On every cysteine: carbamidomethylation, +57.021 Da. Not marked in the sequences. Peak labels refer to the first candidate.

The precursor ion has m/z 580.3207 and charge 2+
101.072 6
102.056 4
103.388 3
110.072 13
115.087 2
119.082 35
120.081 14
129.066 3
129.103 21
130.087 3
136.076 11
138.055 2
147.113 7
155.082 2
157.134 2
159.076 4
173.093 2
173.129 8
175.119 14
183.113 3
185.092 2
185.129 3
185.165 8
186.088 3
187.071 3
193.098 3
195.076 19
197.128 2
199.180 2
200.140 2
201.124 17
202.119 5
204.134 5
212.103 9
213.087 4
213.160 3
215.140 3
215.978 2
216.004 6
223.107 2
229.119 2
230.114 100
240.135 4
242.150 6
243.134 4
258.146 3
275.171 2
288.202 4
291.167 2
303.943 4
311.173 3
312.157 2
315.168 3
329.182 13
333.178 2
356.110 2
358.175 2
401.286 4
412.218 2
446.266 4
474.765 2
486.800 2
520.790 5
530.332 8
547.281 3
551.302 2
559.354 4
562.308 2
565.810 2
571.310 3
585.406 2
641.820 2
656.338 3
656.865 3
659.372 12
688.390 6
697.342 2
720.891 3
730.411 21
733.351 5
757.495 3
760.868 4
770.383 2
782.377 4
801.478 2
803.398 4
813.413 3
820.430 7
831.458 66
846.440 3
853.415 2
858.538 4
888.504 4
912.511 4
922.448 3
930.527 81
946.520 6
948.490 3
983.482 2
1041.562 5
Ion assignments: Imm-Q (101.072), Imm-E (102.056), internal TA-H2O (155.082), internal TA (173.093), internal VT-CO (173.129), y1 (175.119), internal VT-H2O (183.113), internal VT (201.124), a2 (202.119), b2-H2O (212.103), b2-NH3 (213.087), internal EL-CO (215.140), b2 (230.114), internal EL (243.134), y2 (288.202), b3-H2O (311.173), b3-NH3 (312.157), b3 (329.182), y3 (401.286), b4-H2O (412.218), y9-H2O^2 (520.790), y4 (530.332), precursor-H2O^2 (571.310), y5 (659.372), y6 (730.411), y7 (831.458), y8-H2O (912.511), y8 (930.527), y9-NH3 (1041.562)
Call: TQVTAEELLR (secure, 99%)
Modified residues: none | Elemental formula: C49H86N14O18 | Error: +2.1 ppm | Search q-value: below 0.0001 | Protein match: Epiplakin (Eppk1, Q8R0W0) | Location: 2187-2196 | Measured neutral mass: 1158.627 Da
Further peaks fit a co-eluting peptide: VSHVSTGGGASLELLEGK, 3+, precursor 580.98. Ions: y1 (147.113), y2 (204.134), y3 (333.178), y6 (688.390), b9 (782.377), y7 (801.478), b10 (853.415), y8 (888.504)

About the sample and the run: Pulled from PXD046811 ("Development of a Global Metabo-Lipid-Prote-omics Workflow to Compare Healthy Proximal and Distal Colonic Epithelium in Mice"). Biological source: Mus musculus. Experimental condition: genotype: wild type; health: healthy. Protease: trypsin. Peptides were fragmented with HCD and the spectra were recorded on Q Exactive HF-X.